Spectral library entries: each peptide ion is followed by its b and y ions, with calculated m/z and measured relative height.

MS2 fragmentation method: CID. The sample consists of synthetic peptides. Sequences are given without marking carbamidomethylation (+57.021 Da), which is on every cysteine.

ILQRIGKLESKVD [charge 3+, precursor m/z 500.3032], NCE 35
m/z 227.175 intensiteit 122 = b2
m/z 233.113 intensiteit 81 = y2
m/z 341.224 intensiteit 14 = b6^2
m/z 345.687 intensiteit 81 = y6^2
m/z 355.234 intensiteit 14 = b3
m/z 361.208 intensiteit 54 = y3
m/z 405.271 intensiteit 108 = b7^2
m/z 409.735 intensiteit 41 = y7^2
m/z 438.245 intensiteit 68 = y8^2
m/z 448.240 intensiteit 284 = y4
m/z 461.813 intensiteit 419 = b8^2
m/z 494.787 intensiteit 149 = y9^2
m/z 511.335 intensiteit 54 = b4
m/z 526.335 intensiteit 108 = b9^2
m/z 569.851 intensiteit 541 = b10^2
m/z 572.838 intensiteit 68 = y10^2
m/z 577.283 intensiteit 338 = y5
m/z 624.419 intensiteit 108 = b5
m/z 633.898 intensiteit 595 = b11^2
m/z 636.867 intensiteit 716 = y11^2
m/z 681.441 intensiteit 81 = b6
m/z 683.432 intensiteit 406 = b12^2
m/z 690.367 intensiteit 230 = y6
m/z 693.409 intensiteit 1000 = y12^2
m/z 809.536 intensiteit 149 = b7
m/z 875.483 intensiteit 14 = y8
m/z 922.620 intensiteit 14 = b8

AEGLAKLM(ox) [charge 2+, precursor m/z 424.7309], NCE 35
m/z 166.053 intensiteit 40 = y1
m/z 201.087 intensiteit 410 = b2
m/z 258.108 intensiteit 90 = b3
m/z 279.137 intensiteit 30 = y2
m/z 324.691 intensiteit 60 = y6^2
m/z 342.208 intensiteit 20 = b7^2
m/z 371.193 intensiteit 240 = b4
m/z 389.212 intensiteit 30 = y7^2
m/z 407.232 intensiteit 200 = y3
m/z 442.230 intensiteit 40 = b5
m/z 478.269 intensiteit 590 = y4
m/z 570.325 intensiteit 20 = b6
m/z 591.353 intensiteit 60 = y5
m/z 648.375 intensiteit 1000 = y6
m/z 683.409 intensiteit 40 = b7

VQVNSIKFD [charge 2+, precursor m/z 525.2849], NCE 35
m/z 228.134 intensiteit 560 = b2
m/z 281.113 intensiteit 270 = y2
m/z 327.203 intensiteit 160 = b3
m/z 385.232 intensiteit 70 = b7^2
m/z 409.208 intensiteit 310 = y3
m/z 411.721 intensiteit 30 = y7^2
m/z 441.246 intensiteit 80 = b4
m/z 458.766 intensiteit 240 = b8^2
m/z 475.751 intensiteit 120 = y8^2
m/z 609.324 intensiteit 120 = y5
m/z 641.362 intensiteit 250 = b6
m/z 723.367 intensiteit 460 = y6
m/z 769.457 intensiteit 170 = b7
m/z 822.436 intensiteit 1000 = y7
m/z 916.525 intensiteit 50 = b8
m/z 950.494 intensiteit 20 = y8

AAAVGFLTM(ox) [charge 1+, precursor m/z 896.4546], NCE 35
m/z 267.101 intensiteit 100 = y2
m/z 313.187 intensiteit 20 = b4
m/z 370.208 intensiteit 20 = b5
m/z 380.185 intensiteit 200 = y3
m/z 517.277 intensiteit 370 = b6
m/z 527.253 intensiteit 200 = y4
m/z 584.275 intensiteit 510 = y5
m/z 630.361 intensiteit 1000 = b7
m/z 683.343 intensiteit 800 = y6
m/z 731.409 intensiteit 730 = b8
m/z 754.380 intensiteit 510 = y7
m/z 825.417 intensiteit 10 = y8

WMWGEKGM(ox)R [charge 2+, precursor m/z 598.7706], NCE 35
m/z 175.119 intensiteit 33 = y1
m/z 318.127 intensiteit 156 = b2
m/z 318.660 intensiteit 44 = y5^2
m/z 322.154 intensiteit 22 = y2
m/z 379.176 intensiteit 133 = y3
m/z 409.686 intensiteit 11 = b6^2
m/z 438.197 intensiteit 11 = b7^2
m/z 440.211 intensiteit 1000 = y7^2
m/z 504.206 intensiteit 111 = b3
m/z 505.731 intensiteit 289 = y8^2
m/z 507.271 intensiteit 200 = y4
m/z 511.715 intensiteit 33 = b8^2
m/z 561.228 intensiteit 156 = b4
m/z 636.313 intensiteit 56 = y5
m/z 690.270 intensiteit 78 = b5
m/z 693.335 intensiteit 422 = y6
m/z 818.365 intensiteit 44 = b6
m/z 879.414 intensiteit 745 = y7
m/z 1010.455 intensiteit 44 = y8
m/z 1022.422 intensiteit 56 = b8

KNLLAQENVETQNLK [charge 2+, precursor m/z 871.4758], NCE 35
m/z 260.197 intensiteit 30 = y2
m/z 356.229 intensiteit 80 = b3
m/z 374.240 intensiteit 110 = y3
m/z 469.313 intensiteit 150 = b4
m/z 502.298 intensiteit 70 = y4
m/z 505.785 intensiteit 20 = b9^2
m/z 540.350 intensiteit 190 = b5
m/z 603.346 intensiteit 440 = y5
m/z 637.323 intensiteit 10 = y11^2
m/z 668.409 intensiteit 120 = b6
m/z 684.859 intensiteit 40 = b12^2
m/z 693.865 intensiteit 30 = y12^2
m/z 732.389 intensiteit 430 = y6
m/z 741.881 intensiteit 120 = b13^2
m/z 750.407 intensiteit 10 = y13^2
m/z 797.452 intensiteit 190 = b7
m/z 798.423 intensiteit 190 = b14^2
m/z 807.428 intensiteit 70 = y14^2
m/z 831.457 intensiteit 180 = y7
m/z 911.495 intensiteit 80 = b8
m/z 945.500 intensiteit 470 = y8
m/z 1010.563 intensiteit 270 = b9
m/z 1074.543 intensiteit 550 = y9
m/z 1139.605 intensiteit 380 = b10
m/z 1202.601 intensiteit 510 = y10
m/z 1240.653 intensiteit 130 = b11
m/z 1273.638 intensiteit 1000 = y11
m/z 1368.712 intensiteit 130 = b12
m/z 1386.722 intensiteit 330 = y12
m/z 1482.755 intensiteit 100 = b13
m/z 1499.806 intensiteit 180 = y13
m/z 1595.839 intensiteit 80 = b14
m/z 1613.849 intensiteit 120 = y14

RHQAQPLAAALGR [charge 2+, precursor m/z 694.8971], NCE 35
m/z 232.140 intensiteit 71 = y2
m/z 294.167 intensiteit 179 = b2
m/z 345.224 intensiteit 143 = y3
m/z 359.691 intensiteit 107 = b6^2
m/z 416.262 intensiteit 179 = y4
m/z 422.226 intensiteit 107 = b3
m/z 448.769 intensiteit 179 = y9^2
m/z 451.751 intensiteit 428 = b8^2
m/z 484.288 intensiteit 107 = y10^2
m/z 487.299 intensiteit 643 = y5
m/z 493.263 intensiteit 107 = b4
m/z 522.789 intensiteit 571 = b10^2
m/z 548.317 intensiteit 286 = y11^2
m/z 558.336 intensiteit 107 = y6
m/z 579.331 intensiteit 214 = b11^2
m/z 607.841 intensiteit 714 = b12^2
m/z 616.847 intensiteit 536 = y12^2
m/z 621.322 intensiteit 571 = b5
m/z 671.420 intensiteit 179 = y7
m/z 718.374 intensiteit 71 = b6
m/z 768.473 intensiteit 571 = y8
m/z 831.458 intensiteit 250 = b7
m/z 896.531 intensiteit 250 = y9
m/z 902.495 intensiteit 214 = b8
m/z 967.568 intensiteit 571 = y10
m/z 973.533 intensiteit 214 = b9
m/z 1044.570 intensiteit 571 = b10
m/z 1095.627 intensiteit 821 = y11
m/z 1157.654 intensiteit 143 = b11
m/z 1214.675 intensiteit 500 = b12
m/z 1232.686 intensiteit 1000 = y12

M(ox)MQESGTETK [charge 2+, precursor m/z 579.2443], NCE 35
m/z 248.160 intensiteit 177 = y2
m/z 279.083 intensiteit 304 = b2
m/z 377.203 intensiteit 51 = y3
m/z 407.142 intensiteit 279 = b3
m/z 440.206 intensiteit 76 = y8^2
m/z 478.251 intensiteit 139 = y4
m/z 505.727 intensiteit 25 = y9^2
m/z 535.272 intensiteit 354 = y5
m/z 536.184 intensiteit 380 = b4
m/z 622.304 intensiteit 494 = y6
m/z 623.216 intensiteit 266 = b5
m/z 751.347 intensiteit 759 = y7
m/z 781.286 intensiteit 76 = b7
m/z 879.405 intensiteit 1000 = y8
m/z 910.328 intensiteit 101 = b8
m/z 1010.446 intensiteit 51 = y9
m/z 1011.376 intensiteit 152 = b9

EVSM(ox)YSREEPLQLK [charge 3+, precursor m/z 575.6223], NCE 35
m/z 229.118 intensiteit 20 = b2
m/z 260.197 intensiteit 30 = y2
m/z 299.700 intensiteit 270 = y5^2
m/z 364.221 intensiteit 10 = y6^2
m/z 388.255 intensiteit 20 = y3
m/z 428.742 intensiteit 30 = y7^2
m/z 499.716 intensiteit 440 = b8^2
m/z 501.340 intensiteit 50 = y4
m/z 506.793 intensiteit 120 = y8^2
m/z 550.309 intensiteit 270 = y9^2
m/z 564.237 intensiteit 620 = b9^2
m/z 598.392 intensiteit 1000 = y5
m/z 631.841 intensiteit 260 = y10^2
m/z 669.306 intensiteit 20 = b11^2
m/z 705.358 intensiteit 80 = y11^2
m/z 727.435 intensiteit 60 = y6
m/z 733.335 intensiteit 30 = b12^2
m/z 748.874 intensiteit 460 = y12^2
m/z 789.877 intensiteit 20 = b13^2
m/z 856.477 intensiteit 50 = y7

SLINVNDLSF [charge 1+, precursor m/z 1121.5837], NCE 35
m/z 428.250 intensiteit 30 = b4
m/z 481.229 intensiteit 20 = y4
m/z 527.319 intensiteit 190 = b5
m/z 595.272 intensiteit 110 = y5
m/z 641.362 intensiteit 90 = b6
m/z 694.341 intensiteit 120 = y6
m/z 756.389 intensiteit 360 = b7
m/z 808.384 intensiteit 320 = y7
m/z 869.473 intensiteit 1000 = b8
m/z 921.468 intensiteit 350 = y8
m/z 956.505 intensiteit 960 = b9

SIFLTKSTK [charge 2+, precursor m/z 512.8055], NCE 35
m/z 201.123 intensiteit 120 = b2
m/z 335.193 intensiteit 90 = y3
m/z 348.192 intensiteit 140 = b3
m/z 412.747 intensiteit 1000 = y7^2
m/z 461.276 intensiteit 30 = b4
m/z 463.287 intensiteit 60 = y4
m/z 469.289 intensiteit 30 = y8^2
m/z 562.324 intensiteit 30 = b5
m/z 564.335 intensiteit 250 = y5
m/z 677.419 intensiteit 240 = y6
m/z 690.419 intensiteit 10 = b6
m/z 824.488 intensiteit 620 = y7
m/z 878.498 intensiteit 20 = b8

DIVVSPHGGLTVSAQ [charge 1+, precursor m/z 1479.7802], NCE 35
m/z 514.287 intensiteit 21 = b5
m/z 618.346 intensiteit 21 = y6
m/z 732.389 intensiteit 93 = y8
m/z 748.399 intensiteit 196 = b7
m/z 805.420 intensiteit 155 = b8
m/z 862.442 intensiteit 206 = b9
m/z 869.448 intensiteit 454 = y9
m/z 966.500 intensiteit 948 = y10
m/z 975.526 intensiteit 536 = b10
m/z 1053.532 intensiteit 340 = y11
m/z 1076.573 intensiteit 340 = b11
m/z 1152.601 intensiteit 278 = y12
m/z 1175.642 intensiteit 1000 = b12
m/z 1251.669 intensiteit 196 = y13
m/z 1262.674 intensiteit 392 = b13
m/z 1333.711 intensiteit 763 = b14
m/z 1364.753 intensiteit 381 = y14

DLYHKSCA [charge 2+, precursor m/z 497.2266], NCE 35
m/z 229.118 intensiteit 170 = b2
m/z 250.086 intensiteit 60 = y2
m/z 301.639 intensiteit 130 = y5^2
m/z 337.118 intensiteit 40 = y3
m/z 383.171 intensiteit 1000 = y6^2
m/z 392.182 intensiteit 50 = b3
m/z 439.713 intensiteit 400 = y7^2
m/z 452.703 intensiteit 260 = b7^2
m/z 465.213 intensiteit 310 = y4
m/z 529.241 intensiteit 100 = b4
m/z 602.271 intensiteit 680 = y5
m/z 657.336 intensiteit 90 = b5
m/z 744.367 intensiteit 40 = b6
m/z 765.335 intensiteit 390 = y6

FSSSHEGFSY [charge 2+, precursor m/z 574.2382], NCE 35
m/z 182.081 intensiteit 330 = y1
m/z 235.108 intensiteit 230 = b2
m/z 269.113 intensiteit 620 = y2
m/z 416.182 intensiteit 60 = y3
m/z 440.185 intensiteit 20 = b8^2
m/z 457.188 intensiteit 80 = y8^2
m/z 473.203 intensiteit 30 = y4
m/z 483.701 intensiteit 290 = b9^2
m/z 500.704 intensiteit 40 = y9^2
m/z 546.231 intensiteit 120 = b5
m/z 602.246 intensiteit 70 = y5
m/z 675.273 intensiteit 130 = b6
m/z 732.295 intensiteit 160 = b7
m/z 739.305 intensiteit 70 = y6
m/z 826.337 intensiteit 90 = y7
m/z 879.363 intensiteit 1000 = b8
m/z 913.369 intensiteit 690 = y8
m/z 966.395 intensiteit 800 = b9
m/z 1000.401 intensiteit 150 = y9